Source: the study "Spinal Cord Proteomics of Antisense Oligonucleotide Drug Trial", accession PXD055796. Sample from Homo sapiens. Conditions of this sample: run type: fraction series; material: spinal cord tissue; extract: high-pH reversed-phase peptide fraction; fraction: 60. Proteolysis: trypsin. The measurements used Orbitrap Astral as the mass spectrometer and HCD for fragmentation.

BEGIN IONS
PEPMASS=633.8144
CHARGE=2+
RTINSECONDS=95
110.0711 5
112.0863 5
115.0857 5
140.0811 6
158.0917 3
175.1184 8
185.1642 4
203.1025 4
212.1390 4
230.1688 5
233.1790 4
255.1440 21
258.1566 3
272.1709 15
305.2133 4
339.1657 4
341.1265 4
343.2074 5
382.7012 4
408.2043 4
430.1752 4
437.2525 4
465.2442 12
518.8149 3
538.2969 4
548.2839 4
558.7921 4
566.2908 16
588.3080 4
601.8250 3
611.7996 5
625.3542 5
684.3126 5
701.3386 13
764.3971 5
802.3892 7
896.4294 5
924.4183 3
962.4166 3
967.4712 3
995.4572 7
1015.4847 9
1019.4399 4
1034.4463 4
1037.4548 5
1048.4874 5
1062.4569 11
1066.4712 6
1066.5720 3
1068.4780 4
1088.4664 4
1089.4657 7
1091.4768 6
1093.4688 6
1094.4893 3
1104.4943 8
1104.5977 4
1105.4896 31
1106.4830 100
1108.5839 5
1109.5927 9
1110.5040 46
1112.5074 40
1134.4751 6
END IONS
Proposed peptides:
  [+304.2071]-C[+57.0215]TPTC[+57.0215]APR (99%)
Modified residues: a TMTpro tag on the N-terminus, carbamidomethylation on C1 and carbamidomethylation on C5
Chemical formula: C45[13C]7H88N14[15N]2O16S2
Theoretical neutral mass: 1265.6181 Da
Precursor mass error: -3.1 ppm
Intensity explained: 27%
Bonds covered: 6 of 7
Protein: Isoform 2 of Latent-transforming growth factor beta-binding protein 4 (LTBP4, Q8N2S1-2)
Measured neutral mass: 1265.614 Da
Order not fixed by the main ion series: P3-T4
Assigned peaks: imm R-NH3 (112.0863), y1-NH3 (158.0917), y1 (175.1184), y2-NH3 (255.1440), y2 (272.1709), intact tag (305.2133), y3 (343.2074), internal PTC[+57.0215]A (430.1752), a1 (437.2525), b1 (465.2442), a2 (538.2969), b2-H2O (548.2839), b2 (566.2908), y6-NH3 (684.3126), y6 (701.3386), b4 (764.3971), y7 (802.3892), a5 (896.4294), b5 (924.4183), b6 (995.4572)